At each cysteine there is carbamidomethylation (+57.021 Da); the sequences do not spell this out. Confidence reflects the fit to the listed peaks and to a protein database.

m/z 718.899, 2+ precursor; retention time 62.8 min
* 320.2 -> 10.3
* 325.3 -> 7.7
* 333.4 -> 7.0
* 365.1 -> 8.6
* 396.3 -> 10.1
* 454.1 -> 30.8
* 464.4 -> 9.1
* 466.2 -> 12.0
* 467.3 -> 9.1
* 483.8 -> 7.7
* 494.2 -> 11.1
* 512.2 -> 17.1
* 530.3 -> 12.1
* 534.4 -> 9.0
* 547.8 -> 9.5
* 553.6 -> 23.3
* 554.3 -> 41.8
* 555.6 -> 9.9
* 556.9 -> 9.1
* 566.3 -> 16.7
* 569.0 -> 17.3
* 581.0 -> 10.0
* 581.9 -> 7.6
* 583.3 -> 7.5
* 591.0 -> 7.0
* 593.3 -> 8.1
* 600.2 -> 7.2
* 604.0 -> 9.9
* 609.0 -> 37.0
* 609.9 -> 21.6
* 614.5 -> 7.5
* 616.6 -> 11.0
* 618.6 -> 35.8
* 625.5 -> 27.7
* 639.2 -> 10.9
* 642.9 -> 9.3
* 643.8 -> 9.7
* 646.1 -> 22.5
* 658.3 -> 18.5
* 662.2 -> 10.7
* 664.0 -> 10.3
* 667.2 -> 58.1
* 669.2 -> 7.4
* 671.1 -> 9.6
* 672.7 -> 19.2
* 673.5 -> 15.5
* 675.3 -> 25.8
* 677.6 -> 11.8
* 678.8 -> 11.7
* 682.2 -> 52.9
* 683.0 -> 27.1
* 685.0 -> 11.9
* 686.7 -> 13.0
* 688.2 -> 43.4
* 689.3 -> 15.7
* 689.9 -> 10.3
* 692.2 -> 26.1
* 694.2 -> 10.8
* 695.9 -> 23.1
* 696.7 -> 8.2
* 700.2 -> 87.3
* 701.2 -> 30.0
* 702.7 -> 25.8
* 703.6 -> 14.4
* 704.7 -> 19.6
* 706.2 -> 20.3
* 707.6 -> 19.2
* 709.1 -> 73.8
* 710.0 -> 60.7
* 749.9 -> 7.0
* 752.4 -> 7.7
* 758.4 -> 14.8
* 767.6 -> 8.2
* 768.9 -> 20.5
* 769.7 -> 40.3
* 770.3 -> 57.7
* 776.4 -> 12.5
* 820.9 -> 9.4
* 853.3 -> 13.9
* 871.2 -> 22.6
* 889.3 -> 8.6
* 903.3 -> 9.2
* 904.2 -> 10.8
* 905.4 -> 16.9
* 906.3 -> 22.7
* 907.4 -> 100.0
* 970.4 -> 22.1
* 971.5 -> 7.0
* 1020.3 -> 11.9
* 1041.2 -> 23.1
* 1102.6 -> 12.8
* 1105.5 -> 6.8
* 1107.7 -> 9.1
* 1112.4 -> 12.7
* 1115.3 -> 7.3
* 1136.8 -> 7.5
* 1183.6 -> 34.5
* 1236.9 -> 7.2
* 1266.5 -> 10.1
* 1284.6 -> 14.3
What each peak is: 325.3 = y3 | 396.3 = y4 | 454.1 = y9(2+) | 512.2 = b5-H2O | 530.3 = b5 | 554.3 = y11(2+) | 566.3 = y6 | 618.6 = y12(2+) | 639.2 = a6 | 667.2 = b6 | 675.3 = y13(2+) | 706.2 = b7-H2O | 752.4 = y8-H2O | 770.3 = y8 | 853.3 = b8-H2O | 871.2 = b8 | 907.4 = y9 | 970.4 = b9 | 971.5 = b9 M+1 | 1107.7 = y11 | 1112.4 = b11 | 1183.6 = b12 | 1266.5 = b13-H2O | 1284.6 = b13
Likeliest peptide: SLESLHGFVAAATK(+6)
Match confidence: 99%
Competing matches: none close
Explained intensity: 32%; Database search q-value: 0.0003; Protein: Plectin (Plec, Q9QXS1); Position in protein: 759-772; Organism: Mus musculus; Order taken from the database: S4-L5, G7-F8

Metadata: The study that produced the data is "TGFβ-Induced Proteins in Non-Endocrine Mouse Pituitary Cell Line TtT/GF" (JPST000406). Sample organism: Mus musculus. enzyme=trypsin. Instrument: LTQ Orbitrap. Fragment masses are of low resolution, good to about 0.5 m/z.